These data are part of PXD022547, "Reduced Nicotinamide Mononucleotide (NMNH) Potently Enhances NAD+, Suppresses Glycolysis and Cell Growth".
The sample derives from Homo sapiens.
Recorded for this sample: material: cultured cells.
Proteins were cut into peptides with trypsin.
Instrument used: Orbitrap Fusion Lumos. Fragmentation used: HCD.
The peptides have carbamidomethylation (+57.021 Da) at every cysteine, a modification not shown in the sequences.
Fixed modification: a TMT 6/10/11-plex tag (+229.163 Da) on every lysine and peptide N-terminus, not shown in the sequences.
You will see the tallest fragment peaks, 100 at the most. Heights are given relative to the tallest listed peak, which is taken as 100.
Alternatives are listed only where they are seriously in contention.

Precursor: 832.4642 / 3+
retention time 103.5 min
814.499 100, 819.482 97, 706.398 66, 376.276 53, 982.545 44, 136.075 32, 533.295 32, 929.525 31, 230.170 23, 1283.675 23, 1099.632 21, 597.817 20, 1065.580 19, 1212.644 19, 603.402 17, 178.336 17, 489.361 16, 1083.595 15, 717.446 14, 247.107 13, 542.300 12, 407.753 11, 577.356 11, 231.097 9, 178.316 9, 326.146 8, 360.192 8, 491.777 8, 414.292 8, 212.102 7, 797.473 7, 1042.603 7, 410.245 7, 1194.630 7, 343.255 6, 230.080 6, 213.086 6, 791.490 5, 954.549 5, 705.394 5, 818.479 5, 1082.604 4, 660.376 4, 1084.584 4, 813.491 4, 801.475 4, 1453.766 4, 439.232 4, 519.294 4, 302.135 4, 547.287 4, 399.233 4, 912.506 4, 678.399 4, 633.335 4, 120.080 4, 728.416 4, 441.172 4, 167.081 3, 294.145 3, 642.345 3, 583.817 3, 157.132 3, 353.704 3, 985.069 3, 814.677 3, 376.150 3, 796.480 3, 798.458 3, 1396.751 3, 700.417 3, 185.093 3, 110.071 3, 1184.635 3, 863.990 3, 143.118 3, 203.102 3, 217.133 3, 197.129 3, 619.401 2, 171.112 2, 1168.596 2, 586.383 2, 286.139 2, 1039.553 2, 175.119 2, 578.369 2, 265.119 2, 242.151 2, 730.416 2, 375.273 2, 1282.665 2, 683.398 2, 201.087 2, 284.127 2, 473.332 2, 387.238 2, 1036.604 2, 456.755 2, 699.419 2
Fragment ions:
376.276: y_1
489.361: y_2
603.402: y_3
717.446: y_4
814.499: y_5
407.753: y_5^2
929.525: y_6
1042.603: y_7
1099.632: y_8
343.255: b_1
414.292: b_2
577.356: b_3
706.398: b_4
819.482: b_5
982.545: b_6
1083.595: b_7
1212.644: b_8
1283.675: b_9
1396.751: b_10
1453.766: b_11
700.417: y_4-NH3
797.473: y_5-NH3
912.506: y_6-NH3
456.755: y_6-NH3^2
1082.604: y_8-NH3
801.475: b_5-H2O
1065.580: b_7-H2O
1194.630: b_8-H2O
678.399: a_4
791.490: a_5
954.549: a_6
1184.635: a_8
143.118: int(LG-CO)
171.112: int(LG)
185.093: int(DP-CO)
201.087: int(EA)
203.102: int(TE-CO)
212.102: int(PN)
213.086: int(DP)
231.097: int(TE)
242.151: int(ALG)
247.107: int(YT-H2O)
265.119: int(YT)
284.127: int(TEA-H2O)
286.139: int(GID)
302.135: int(TEA)
326.146: int(PNN)
439.232: int(PNNI)
441.172: int(DPNN)
136.075: imm(Y)
230.170: intact tag
Best candidate: LAYELYTEALGIDPNNIK
P(correct): 0.99
Modifications: only the fixed ones
Precursor error: -0.7 ppm
Share of listed intensity explained: 76%
Protein match: DnaJ homolog subfamily C member 7 (DNAJC7, Q99615)
Residues: 274-291
Organism: Homo sapiens
Measured neutral mass: 2494.371 Da